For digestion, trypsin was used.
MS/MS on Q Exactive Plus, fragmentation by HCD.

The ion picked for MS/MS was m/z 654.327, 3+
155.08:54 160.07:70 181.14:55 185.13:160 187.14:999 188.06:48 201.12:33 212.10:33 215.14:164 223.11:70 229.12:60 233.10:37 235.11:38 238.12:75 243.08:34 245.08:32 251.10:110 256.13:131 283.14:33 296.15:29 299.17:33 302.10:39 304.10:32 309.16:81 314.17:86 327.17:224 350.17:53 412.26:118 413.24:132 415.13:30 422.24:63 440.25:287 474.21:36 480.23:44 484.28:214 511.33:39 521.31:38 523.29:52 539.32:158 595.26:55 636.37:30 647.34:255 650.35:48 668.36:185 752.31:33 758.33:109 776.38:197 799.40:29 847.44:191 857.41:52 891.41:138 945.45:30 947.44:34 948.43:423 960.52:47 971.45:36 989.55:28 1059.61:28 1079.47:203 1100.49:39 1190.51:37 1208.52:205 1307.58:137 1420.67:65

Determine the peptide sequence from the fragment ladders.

At charge 3+, a precursor m/z of 654.327 gives a neutral mass of 1959.959 Da.

y series, read from the C-terminus, beginning at water plus a proton (19.018):
y1 185.13: +166.11 = R(+10.01)
y2 314.17: +129.04 = E
y3 413.24: +99.07 = V
y4 484.28: +71.04 = A
y5 647.34: +163.06 = Y
y6 776.38: +129.04 = E
y7 891.41: +115.03 = D
y8 948.43: +57.02 = G
y9 1079.47: +131.04 = M
y10 1208.52: +129.05 = E
y11 1307.58: +99.06 = V
y12 1420.67: +113.09 = L/I
Going from the last y ion to the whole peptide (MH+): 540.30 = a gap of unknown composition

Partial sequence: (540.30 Da)LVEMGDEYAVER(+10.01). I and L are not distinguished.

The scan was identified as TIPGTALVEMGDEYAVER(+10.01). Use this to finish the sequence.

- TIPGTA: calculated 540.291, observed 540.30
Whole peptide: calculated 1959.949 Da, measured 1959.959.

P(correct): 0.95
Assignments: int. PG = 155.08, y1 = 185.13, a2 = 187.14, int. VE-CO = 201.12, b2 = 215.14, int. VE = 229.12, int. YA = 235.11, int. PGT-H2O = 238.12, int. DE = 245.08, int. PGT = 256.13, int. GDE = 302.10, int. MGD = 304.10, y2 = 314.17, int. PGTA = 327.17, y3 = 413.24, int. PGTAL = 440.25, y4 = 484.28, b6-H2O = 523.29, int. PGTALV = 539.32, b7-H2O = 636.37, y5 = 647.34, y6 = 776.38, y7 = 891.41, y8 = 948.43, y9 = 1079.47, y10-H2O = 1190.51, y10 = 1208.52, y11 = 1307.58, y12 = 1420.67